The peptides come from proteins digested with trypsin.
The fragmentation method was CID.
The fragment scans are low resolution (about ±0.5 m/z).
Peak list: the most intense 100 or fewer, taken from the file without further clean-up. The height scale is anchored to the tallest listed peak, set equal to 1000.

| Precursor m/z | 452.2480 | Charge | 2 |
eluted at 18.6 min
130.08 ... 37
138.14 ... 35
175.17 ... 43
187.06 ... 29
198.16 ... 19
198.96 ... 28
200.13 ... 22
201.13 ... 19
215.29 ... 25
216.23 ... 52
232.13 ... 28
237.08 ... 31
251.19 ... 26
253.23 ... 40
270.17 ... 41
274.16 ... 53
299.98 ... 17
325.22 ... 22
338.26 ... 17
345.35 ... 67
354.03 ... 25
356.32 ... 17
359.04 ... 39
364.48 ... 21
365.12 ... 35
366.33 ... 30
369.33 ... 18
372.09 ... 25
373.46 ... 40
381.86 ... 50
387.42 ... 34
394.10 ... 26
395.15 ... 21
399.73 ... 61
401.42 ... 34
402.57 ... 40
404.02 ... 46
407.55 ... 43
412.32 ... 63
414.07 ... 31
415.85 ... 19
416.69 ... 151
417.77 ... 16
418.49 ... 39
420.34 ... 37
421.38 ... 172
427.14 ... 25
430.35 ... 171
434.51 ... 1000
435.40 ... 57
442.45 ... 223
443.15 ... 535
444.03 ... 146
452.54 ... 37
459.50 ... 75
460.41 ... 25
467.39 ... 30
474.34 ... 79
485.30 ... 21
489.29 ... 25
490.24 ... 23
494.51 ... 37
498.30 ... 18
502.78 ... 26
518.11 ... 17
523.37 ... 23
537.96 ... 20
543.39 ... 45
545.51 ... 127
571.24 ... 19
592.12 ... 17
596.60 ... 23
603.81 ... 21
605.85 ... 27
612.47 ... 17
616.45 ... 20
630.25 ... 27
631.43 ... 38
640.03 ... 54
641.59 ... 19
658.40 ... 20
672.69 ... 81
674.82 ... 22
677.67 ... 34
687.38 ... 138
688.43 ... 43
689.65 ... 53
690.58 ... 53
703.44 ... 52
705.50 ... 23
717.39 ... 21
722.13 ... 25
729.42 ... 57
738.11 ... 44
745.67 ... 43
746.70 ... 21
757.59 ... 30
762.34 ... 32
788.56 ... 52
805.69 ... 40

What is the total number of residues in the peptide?
9 residues long.

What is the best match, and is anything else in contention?
GTSLAEAVR
Estimated confidence: 99%

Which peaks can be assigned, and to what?
175.17 y1, 345.35 y3, 474.34 y4, 545.51 y5, 430.35 b5, 729.42 b8, 412.32 b5-H2O, 443.15 p-H2O²⁺

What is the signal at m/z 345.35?
The annotation at m/z 345.35 is y3, which stands for the last 3 residues (AVR), charge 1+.

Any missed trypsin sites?
No site was missed.